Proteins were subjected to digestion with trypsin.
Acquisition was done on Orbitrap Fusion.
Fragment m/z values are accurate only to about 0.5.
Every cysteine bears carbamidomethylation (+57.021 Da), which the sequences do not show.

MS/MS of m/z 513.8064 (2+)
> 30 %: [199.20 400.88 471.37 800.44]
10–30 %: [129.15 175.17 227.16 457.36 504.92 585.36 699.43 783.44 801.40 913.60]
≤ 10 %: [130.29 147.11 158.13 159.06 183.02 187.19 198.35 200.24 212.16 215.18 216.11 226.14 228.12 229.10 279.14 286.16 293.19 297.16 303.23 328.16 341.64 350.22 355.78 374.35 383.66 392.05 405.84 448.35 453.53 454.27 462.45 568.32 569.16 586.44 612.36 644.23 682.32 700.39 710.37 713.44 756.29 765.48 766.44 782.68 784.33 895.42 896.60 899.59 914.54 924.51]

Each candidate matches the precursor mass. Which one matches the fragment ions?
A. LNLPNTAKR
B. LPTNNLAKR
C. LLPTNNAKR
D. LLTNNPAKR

D. In terms of matched b and y ions, the counts are 7 for A, 5 for B, 8 for C and 14 for D.

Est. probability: 0.99
Fragment annotation:
mz,ion
175.17,y1
199.20,a2
227.16,b2
286.16,y2-NH3
293.19,y5++
303.23,y2
328.16,b3
350.22,y6++
374.35,y3
392.05,y7-H2O++
400.88,y7++
454.27,y4-NH3
457.36,y8++
471.37,y4
504.92,precursor-H2O++
568.32,y5-NH3
569.16,y5-NH3 M+1
585.36,y5
586.44,y5 M+1
682.32,y6-NH3
699.43,y6
700.39,y6 M+1
783.44,y7-NH3
784.33,y7-NH3 M+1
800.44,y7
801.40,y7 M+1
896.60,y8-NH3
913.60,y8
914.54,y8 M+1